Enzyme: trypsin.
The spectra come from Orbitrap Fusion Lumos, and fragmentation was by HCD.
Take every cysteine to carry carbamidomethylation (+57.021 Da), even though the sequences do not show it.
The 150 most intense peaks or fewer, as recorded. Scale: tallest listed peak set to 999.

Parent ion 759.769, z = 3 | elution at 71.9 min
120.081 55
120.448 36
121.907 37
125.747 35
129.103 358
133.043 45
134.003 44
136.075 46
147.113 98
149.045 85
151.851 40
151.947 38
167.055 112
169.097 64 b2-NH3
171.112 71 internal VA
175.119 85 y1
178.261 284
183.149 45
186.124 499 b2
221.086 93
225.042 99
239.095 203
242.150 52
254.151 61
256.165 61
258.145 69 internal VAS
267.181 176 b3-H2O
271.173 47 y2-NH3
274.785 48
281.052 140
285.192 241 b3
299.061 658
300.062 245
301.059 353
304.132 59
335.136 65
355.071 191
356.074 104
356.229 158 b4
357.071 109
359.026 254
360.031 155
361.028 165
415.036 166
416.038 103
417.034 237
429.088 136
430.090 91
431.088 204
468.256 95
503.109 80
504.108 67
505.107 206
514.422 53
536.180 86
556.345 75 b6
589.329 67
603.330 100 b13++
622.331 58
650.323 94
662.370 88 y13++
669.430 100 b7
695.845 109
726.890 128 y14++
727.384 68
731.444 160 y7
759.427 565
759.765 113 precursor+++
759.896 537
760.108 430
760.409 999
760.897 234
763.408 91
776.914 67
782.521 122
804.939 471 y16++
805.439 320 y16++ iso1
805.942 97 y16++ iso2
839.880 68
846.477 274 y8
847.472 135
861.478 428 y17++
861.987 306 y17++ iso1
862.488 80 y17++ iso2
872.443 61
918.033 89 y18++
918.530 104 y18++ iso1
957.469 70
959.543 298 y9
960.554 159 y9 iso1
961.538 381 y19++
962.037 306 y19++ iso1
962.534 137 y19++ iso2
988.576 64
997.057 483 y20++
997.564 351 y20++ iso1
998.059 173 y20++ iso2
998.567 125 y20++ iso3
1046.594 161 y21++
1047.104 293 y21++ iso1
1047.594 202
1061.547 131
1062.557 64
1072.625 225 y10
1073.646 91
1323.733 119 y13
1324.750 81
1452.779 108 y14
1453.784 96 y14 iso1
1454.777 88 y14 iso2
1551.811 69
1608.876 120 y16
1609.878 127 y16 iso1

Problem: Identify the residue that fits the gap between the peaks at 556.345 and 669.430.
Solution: Measured gap 113.085 versus residue mass 113.084: a match to leucine or isoleucine (L/I).

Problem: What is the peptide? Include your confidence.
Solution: GKVASLIGVEGGHLIDSSLGVLR
How sure: 0.99